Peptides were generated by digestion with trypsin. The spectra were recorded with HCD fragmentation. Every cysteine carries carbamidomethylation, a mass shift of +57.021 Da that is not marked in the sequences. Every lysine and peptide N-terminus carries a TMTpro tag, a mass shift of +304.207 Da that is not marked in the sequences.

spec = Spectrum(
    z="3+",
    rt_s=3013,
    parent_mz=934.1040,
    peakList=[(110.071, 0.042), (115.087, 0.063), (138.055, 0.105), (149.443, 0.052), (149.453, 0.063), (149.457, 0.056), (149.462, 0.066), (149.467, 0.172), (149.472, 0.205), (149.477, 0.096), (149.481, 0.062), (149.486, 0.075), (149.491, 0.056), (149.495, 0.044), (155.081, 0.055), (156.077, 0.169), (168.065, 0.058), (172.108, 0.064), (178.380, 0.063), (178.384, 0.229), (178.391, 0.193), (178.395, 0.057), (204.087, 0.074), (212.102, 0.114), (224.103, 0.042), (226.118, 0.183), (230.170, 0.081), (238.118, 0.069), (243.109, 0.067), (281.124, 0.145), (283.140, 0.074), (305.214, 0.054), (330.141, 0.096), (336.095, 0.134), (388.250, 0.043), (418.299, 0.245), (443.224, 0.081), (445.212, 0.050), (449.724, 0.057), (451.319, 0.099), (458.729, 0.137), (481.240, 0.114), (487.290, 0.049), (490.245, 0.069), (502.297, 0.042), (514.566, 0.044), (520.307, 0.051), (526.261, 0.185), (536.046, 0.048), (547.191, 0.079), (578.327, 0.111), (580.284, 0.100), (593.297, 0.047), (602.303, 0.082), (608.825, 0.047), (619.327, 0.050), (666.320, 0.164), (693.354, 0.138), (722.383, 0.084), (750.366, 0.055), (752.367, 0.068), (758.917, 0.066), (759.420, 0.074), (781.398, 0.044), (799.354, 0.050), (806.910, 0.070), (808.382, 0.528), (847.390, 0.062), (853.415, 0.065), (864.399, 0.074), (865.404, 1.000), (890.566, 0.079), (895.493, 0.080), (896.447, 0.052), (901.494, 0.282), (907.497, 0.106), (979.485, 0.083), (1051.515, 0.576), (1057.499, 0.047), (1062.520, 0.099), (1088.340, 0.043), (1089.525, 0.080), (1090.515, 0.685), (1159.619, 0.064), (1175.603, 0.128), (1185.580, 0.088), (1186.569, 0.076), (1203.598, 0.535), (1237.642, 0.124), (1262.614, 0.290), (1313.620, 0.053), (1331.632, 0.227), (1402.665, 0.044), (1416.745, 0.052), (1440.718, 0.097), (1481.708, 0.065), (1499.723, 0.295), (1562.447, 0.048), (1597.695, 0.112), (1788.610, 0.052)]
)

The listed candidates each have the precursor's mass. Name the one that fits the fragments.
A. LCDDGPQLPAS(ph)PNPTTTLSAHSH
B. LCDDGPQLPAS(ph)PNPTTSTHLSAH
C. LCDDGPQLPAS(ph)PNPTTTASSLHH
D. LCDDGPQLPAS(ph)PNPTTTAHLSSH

LCDDGPQLPAS(ph)PNPTTTAHLSSH, candidate D. Per candidate, the matched b and y ions number 16 for A, 15 for B, 16 for C and 19 for D.

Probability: 99%
Annotation: y1 at 156.077 | y2 at 243.109 | y3 at 330.141 | y4 at 443.224 | y5 at 580.284 | y7 at 752.367 | y8 at 853.415 | y10 at 1051.515 | y10^2+ at 526.261 | y12 at 1262.614 | y15 at 1597.695 | y15^2+ at 799.354 | b1 at 418.299 | b2 at 578.327 | b3 at 693.354 | b4 at 808.382 | b5 at 865.404 | b7 at 1090.515 | b8 at 1203.598 | y13-H3PO4 at 1331.632 | y13-H3PO4^2+ at 666.320 | y14-H3PO4 at 1402.665 | y15-H3PO4 at 1499.723 | y15-H3PO4^2+ at 750.366 | y16-H3PO4^2+ at 806.910 | b5-H2O at 847.390 | b8-H2O at 1185.580 | b8-NH3 at 1186.569 | b11-H3PO4 at 1440.718 | a7 at 1062.520 | a8 at 1175.603 | internal GP at 155.081 | internal PN at 212.102 | internal PQ at 226.118 | internal GPQ at 283.140 | internal PAS(ph) at 336.095 | internal PAS(ph)PN at 547.191 | imm(H) at 110.071 | whole tag at 305.214